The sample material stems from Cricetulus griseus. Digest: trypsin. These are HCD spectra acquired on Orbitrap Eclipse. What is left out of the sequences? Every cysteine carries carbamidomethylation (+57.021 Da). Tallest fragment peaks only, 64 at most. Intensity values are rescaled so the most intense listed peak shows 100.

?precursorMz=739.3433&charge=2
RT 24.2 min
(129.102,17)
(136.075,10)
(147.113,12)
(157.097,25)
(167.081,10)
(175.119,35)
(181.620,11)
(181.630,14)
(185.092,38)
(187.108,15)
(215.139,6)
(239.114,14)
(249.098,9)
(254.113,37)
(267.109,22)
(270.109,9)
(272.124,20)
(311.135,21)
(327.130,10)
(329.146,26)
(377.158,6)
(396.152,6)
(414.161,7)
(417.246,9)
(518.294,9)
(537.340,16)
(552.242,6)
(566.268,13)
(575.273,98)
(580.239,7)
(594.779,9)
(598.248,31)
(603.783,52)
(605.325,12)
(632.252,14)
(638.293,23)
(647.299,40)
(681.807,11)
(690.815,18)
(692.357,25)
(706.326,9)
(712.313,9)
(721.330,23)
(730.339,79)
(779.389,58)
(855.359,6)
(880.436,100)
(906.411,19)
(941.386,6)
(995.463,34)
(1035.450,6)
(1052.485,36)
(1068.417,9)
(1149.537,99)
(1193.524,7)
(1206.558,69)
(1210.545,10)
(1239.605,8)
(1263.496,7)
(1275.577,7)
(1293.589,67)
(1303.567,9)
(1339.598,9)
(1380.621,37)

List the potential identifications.
  PSSGPGDTSSSTLER (confidence 99%)

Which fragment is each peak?
880.436,y(8)
1149.537,y(11)
575.273,y(11)^2+
730.339,prec-18^2+
1206.558,y(12)
1293.589,y(13)
779.389,y(7)
603.783,y(12)^2+
647.299,y(13)^2+
185.092,b(2)
254.113,b(3)-18
1380.621,y(14)
1052.485,y(10)
175.119,y(1)
995.463,y(9)
598.248,b(7)
329.146,b(4)
692.357,y(6)
157.097,a(2)
638.293,y(13)-18^2+
311.135,b(4)-18
272.124,b(3)
690.815,y(14)^2+
566.268,y(11)-18^2+
605.325,y(5)
681.807,y(14)-18^2+
167.081,b(2)-18
327.130,int(GPGD)
594.779,y(12)-18^2+
270.109,int(PGD)
1303.567,b(14)
518.294,y(4)
417.246,y(3)
1275.577,y(13)-18
580.239,b(7)-18
1035.450,y(10)-17
215.139,int(TL)

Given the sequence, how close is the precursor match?
Taking 739.3419 as the calculated m/z, the error equals +1.9 ppm.